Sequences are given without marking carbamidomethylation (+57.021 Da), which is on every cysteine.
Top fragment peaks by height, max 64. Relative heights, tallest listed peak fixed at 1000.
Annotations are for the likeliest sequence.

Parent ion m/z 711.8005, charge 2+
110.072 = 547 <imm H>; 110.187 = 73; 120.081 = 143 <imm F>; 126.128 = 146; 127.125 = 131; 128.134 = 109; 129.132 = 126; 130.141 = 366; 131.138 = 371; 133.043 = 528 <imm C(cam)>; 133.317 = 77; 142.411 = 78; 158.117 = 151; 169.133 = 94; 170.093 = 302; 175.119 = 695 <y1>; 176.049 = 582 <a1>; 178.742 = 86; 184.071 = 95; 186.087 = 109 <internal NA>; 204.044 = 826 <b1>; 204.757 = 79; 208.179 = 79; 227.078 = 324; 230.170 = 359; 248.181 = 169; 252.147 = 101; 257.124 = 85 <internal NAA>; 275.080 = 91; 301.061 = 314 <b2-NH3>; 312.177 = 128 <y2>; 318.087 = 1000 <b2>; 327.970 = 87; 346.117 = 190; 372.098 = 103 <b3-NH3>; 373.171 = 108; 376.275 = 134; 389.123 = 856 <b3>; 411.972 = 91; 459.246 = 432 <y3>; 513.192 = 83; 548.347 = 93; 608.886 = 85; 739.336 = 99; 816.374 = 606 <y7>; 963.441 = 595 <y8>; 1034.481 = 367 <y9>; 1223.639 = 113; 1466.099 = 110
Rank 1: (carb)-CNAAFGANDFHR
ID confidence: firm
Modified residues: carbamylation on the N-terminus
Calculated monoisotopic mass: 1421.5895 Da
Error: -2.1 ppm
Intensity explained: 63%
Species: Homo sapiens
Observed mass: 1421.586 Da
Order not shown by the fragments: G6-D9

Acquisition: The sample was prepared from Homo sapiens. The sample: strain: U1810; material: lung cancer cell line cells; time: 32 h after transfection; method: TMT-10plex, HiRIEF, Q Exactive. The digest was prepared with trypsin. The spectra were recorded with HCD fragmentation.